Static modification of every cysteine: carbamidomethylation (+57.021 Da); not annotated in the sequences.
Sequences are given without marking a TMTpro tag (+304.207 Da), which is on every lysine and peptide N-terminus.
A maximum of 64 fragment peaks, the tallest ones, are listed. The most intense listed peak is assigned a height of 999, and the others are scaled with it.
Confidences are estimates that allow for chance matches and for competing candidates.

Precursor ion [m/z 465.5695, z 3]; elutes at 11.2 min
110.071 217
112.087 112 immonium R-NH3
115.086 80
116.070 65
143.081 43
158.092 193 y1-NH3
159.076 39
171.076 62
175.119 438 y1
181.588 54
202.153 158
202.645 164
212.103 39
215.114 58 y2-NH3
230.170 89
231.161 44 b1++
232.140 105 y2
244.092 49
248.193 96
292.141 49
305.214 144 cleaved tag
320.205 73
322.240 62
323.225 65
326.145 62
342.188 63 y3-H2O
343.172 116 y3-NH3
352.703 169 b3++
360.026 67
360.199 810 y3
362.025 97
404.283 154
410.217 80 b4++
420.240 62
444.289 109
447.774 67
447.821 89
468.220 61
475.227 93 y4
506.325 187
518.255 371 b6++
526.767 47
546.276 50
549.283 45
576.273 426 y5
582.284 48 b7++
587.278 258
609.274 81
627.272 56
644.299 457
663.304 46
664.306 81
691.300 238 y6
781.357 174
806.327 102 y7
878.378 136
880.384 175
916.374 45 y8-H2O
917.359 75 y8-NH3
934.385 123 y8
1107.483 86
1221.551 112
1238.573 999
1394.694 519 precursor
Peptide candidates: {"RQDDTDQGR": "99%"}
Mods: only the fixed ones
Bonds covered: 8 of 8
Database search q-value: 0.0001
Species: Mus musculus
Order not fixed by the main ion series: none

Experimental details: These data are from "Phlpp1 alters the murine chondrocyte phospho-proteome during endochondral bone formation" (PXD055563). The sample was prepared from Mus musculus. Conditions of this sample: material: chondrocytes; extract: total protein (unenriched); fraction: 07. The digest was prepared with trypsin. Spectrometer: Orbitrap Fusion Lumos.